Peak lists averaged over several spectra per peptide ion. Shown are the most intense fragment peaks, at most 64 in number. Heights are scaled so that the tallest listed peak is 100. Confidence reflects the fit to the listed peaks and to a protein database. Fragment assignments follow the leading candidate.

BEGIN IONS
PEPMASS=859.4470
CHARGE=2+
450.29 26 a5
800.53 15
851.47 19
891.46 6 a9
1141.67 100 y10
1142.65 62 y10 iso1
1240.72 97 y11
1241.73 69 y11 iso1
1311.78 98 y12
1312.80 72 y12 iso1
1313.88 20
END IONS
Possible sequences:
1. APTHAVVNEEGLDLPR (prob. 0.60)
2. another sequence or form (prob. 0.40)

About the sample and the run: The sample under study is from Zea mays. The data were collected using HCD fragmentation. The fragment scans are low resolution (about ±0.5 m/z).